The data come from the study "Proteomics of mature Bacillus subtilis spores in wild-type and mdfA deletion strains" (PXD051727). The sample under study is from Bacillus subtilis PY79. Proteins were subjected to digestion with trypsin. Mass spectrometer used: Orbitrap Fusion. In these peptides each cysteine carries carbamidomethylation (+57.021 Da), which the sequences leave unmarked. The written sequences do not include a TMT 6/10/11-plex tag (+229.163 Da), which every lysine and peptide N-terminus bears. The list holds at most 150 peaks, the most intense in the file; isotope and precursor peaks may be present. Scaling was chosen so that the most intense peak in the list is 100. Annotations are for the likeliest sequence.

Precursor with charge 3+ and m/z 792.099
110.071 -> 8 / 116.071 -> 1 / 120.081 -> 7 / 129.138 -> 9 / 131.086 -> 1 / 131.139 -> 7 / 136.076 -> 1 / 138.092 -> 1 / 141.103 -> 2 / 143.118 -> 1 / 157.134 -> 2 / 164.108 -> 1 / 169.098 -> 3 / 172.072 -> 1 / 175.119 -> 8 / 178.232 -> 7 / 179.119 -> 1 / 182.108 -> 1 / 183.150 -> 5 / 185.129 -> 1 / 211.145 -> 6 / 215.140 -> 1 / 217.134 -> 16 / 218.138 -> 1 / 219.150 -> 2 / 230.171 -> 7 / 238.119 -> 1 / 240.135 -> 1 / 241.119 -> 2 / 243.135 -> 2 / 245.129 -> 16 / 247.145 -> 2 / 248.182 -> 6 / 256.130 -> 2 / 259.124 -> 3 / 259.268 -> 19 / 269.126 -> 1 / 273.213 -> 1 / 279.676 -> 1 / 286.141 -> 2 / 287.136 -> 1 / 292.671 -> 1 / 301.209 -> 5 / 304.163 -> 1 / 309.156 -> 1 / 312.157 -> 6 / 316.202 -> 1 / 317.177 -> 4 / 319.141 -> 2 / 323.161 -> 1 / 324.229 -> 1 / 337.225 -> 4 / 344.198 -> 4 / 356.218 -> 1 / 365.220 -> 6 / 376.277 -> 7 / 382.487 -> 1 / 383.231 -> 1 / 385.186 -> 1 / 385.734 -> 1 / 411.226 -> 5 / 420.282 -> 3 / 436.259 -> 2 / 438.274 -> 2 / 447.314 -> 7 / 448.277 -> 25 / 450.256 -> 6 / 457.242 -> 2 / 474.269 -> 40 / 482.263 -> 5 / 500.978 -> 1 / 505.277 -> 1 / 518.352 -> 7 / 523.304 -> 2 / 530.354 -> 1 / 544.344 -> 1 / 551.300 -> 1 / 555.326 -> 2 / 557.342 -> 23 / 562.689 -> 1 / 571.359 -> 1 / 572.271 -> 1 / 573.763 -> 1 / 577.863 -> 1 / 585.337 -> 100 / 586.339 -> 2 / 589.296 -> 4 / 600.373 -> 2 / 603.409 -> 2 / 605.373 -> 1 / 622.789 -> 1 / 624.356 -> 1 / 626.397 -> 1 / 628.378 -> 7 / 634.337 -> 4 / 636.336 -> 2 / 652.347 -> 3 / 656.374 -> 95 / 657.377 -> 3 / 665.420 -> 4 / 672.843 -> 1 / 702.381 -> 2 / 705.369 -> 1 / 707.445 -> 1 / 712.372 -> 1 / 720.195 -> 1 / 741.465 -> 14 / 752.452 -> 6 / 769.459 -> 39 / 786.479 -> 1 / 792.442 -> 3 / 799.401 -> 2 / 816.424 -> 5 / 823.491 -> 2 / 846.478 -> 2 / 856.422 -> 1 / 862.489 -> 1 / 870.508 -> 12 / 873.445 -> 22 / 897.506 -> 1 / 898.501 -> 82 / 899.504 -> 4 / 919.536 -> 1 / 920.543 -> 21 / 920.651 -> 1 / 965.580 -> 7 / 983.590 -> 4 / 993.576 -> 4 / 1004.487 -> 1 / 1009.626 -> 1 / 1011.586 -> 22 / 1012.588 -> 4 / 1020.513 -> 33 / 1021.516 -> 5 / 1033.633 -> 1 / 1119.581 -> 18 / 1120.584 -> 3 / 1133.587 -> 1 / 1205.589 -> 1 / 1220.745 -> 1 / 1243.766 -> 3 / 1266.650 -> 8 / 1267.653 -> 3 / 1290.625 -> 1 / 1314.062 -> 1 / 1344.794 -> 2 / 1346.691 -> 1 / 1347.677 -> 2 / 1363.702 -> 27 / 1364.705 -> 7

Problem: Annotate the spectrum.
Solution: y1 (175.12), y2 (304.16), y4 (474.27), y5 (589.30), y6 (702.38), y7 (816.42), y8 (873.45), y9 (1020.51), y10 (1119.58), y11 (1266.65), y12 (1363.70), b1 (301.21), b2 (448.28), b3 (585.34), b4 (656.37), b5 (769.46), b6 (898.50), b7 (1011.59), y2-NH3 (287.14), y4-NH3 (457.24), y5-NH3 (572.27), y7-NH3 (799.40), y8-NH3 (856.42), b7-H2O (993.58), a1 (273.21), a2 (420.28), a3 (557.34), a4 (628.38), a5 (741.47), a6 (870.51), a7 (983.59), int. AL-CO (157.13), int. GN (172.07), int. LP-CO (183.15), int. AL (185.13), int. LP (211.15), int. LE-CO (215.14), int. PF-CO (217.13), int. FV-CO (219.15), int. LE (243.14), int. PF (245.13), int. FV (247.15), int. LDG (286.14), int. FGN (319.14), int. PFV (344.20), int. LEL (356.22), imm. H (110.07), imm. F (120.08), whole tag (230.17), reporter ion (129.14), reporter ion (131.14), int. PF-CO iso1 (218.14), b3 iso1 (586.34), b4 iso1 (657.38), b6 iso1 (899.50), b7 iso1 (1012.59), y9 iso1 (1021.52), y10 iso1 (1120.58), y11 iso1 (1267.65), y12 iso1 (1364.71)

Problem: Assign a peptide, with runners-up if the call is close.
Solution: AFHALELPFVFGNLDGLER, probability 99%